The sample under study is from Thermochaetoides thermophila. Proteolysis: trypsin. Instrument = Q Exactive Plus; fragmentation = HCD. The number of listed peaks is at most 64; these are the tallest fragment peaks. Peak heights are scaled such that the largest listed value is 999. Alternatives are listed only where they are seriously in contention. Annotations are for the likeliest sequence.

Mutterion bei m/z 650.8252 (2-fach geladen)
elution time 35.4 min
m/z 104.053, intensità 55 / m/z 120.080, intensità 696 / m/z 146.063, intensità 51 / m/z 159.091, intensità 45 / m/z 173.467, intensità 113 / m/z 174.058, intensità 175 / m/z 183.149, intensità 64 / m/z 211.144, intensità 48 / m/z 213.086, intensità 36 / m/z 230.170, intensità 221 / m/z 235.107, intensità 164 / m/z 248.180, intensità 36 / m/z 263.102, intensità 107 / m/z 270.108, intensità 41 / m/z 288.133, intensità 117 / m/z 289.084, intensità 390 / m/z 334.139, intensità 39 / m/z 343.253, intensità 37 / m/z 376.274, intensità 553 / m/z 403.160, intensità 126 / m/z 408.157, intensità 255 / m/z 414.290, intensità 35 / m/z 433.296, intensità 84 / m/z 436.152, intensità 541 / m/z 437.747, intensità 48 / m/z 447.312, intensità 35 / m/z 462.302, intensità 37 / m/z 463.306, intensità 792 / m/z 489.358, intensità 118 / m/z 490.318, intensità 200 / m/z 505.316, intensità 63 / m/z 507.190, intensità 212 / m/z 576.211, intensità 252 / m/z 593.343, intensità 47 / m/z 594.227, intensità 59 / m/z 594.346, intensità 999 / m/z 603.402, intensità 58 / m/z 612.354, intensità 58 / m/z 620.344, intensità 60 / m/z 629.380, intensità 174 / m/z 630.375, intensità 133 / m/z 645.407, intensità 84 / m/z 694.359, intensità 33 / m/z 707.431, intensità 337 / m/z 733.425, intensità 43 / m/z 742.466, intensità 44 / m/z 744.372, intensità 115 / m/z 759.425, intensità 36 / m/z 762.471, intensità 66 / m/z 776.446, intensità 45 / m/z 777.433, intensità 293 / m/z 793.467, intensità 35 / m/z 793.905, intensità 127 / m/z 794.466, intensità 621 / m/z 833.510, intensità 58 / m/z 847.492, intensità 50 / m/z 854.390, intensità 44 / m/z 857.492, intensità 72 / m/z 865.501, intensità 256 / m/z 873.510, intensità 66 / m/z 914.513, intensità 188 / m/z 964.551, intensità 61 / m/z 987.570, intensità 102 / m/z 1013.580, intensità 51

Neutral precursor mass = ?
The m/z less the proton mass (1.00728), all multiplied by 2, is 1299.636 Da.

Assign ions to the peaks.
immonium M at 104.053; immonium F at 120.080; a(1) at 146.063; b(1) at 174.058; whole tag at 230.170; int. DF-CO at 235.107; int. DF at 263.102; b(2) at 289.084; int. DFA at 334.139; y(1) at 376.274; a(3) at 408.157; b(3) at 436.152; y(2) at 463.306; b(4) at 507.190; b(5)-H2O at 576.211; b(5) at 594.227; y(3) at 594.346; y(4) at 707.431; y(5)-H2O at 776.446; y(5)-NH3 at 777.433; y(5) at 794.466; y(6)-H2O at 847.492; y(6) at 865.501

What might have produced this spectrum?
(+42.01)-MDFASLMSK(+229.16) [99%]
Likely interfering peptide: (+229.16)-ADITFPIMALC(+57.02)LK(+229.16) [z=3] - y(2) at 489.358; y(4) at 762.471; y(5) at 833.510; y(6) at 964.551; b(7) at 987.570